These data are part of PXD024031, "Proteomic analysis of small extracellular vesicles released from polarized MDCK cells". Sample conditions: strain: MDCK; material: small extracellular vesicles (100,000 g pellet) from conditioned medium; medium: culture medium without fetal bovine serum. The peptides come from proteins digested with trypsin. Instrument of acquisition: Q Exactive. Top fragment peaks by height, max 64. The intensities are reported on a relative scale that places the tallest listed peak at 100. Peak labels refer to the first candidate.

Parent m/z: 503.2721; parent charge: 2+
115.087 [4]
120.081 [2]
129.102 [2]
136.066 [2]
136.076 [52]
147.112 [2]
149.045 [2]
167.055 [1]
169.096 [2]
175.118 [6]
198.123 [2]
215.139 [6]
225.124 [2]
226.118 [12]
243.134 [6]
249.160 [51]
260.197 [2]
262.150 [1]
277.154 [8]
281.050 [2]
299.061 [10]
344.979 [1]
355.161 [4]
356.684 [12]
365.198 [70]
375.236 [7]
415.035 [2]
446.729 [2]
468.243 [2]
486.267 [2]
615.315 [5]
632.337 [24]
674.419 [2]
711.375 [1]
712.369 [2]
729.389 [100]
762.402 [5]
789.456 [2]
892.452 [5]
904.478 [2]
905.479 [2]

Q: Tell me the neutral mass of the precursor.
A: (m/z − 1.00728) × 2 = 1004.530 Da.

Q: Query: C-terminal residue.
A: R (arginine).

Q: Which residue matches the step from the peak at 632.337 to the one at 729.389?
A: With a residue mass of 97.053, proline (P) matches the gap of 97.052.

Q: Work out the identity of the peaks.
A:
y1 175.118
y2 262.150
y3 375.236
y5 632.337
y6 729.389
y6^2 365.198
y7 892.452
y7^2 446.729
b2 277.154
y4-H2O 486.267
y5-NH3 615.315
y6-H2O 711.375
y6-NH3^2 356.684
a2 249.160
int. PQ-CO 198.123
int. EL-CO 215.139
int. EL-H2O 225.124
int. PQ 226.118
int. EL 243.134
int. PQE 355.161
int. PQEL 468.243
immonium Y 136.076

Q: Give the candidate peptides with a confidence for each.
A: {"IYPQELSR": "near certain"}

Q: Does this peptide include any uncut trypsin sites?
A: Zero missed sites.

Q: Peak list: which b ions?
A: b2.